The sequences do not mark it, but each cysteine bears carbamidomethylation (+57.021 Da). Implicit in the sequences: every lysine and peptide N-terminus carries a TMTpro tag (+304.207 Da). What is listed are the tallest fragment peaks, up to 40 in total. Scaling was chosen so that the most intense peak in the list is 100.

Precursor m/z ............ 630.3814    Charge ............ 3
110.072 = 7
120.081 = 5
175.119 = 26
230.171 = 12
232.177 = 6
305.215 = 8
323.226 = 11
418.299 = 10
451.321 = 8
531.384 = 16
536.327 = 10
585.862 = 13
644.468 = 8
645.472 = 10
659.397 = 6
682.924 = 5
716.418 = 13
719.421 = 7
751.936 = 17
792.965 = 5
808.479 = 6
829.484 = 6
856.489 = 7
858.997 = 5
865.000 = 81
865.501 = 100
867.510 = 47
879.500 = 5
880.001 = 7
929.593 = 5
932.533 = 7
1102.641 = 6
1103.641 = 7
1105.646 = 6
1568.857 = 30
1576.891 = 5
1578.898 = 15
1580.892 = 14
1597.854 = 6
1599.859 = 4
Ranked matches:
- GYKNVFNALVR - 0.99
PTMs: only the fixed ones | Formula: C75[13C]14H143N19[15N]4O21 | Explained intensity: 21% | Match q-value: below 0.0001 | Observed mass: 1888.122 Da | Order not fixed by the main ion series: G1-Y2
Matched peaks: 120.08 [imm. F], 175.12 [y1+], 305.22 [cleaved tag], 536.33 [b4++], 585.86 [b5++], 659.40 [b6++], 682.92 [y9++], 716.42 [b7++], 719.42 [y6+], 751.94 [b8++], 808.48 [b9++], 932.53 [y8+]

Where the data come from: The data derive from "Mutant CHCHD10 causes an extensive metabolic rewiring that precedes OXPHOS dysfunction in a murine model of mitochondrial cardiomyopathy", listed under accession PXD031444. The sample derives from Mus musculus. Sample conditions: material: heart. The digest was prepared with trypsin. Peptides were fragmented with HCD and the spectra were recorded on Orbitrap Fusion Lumos.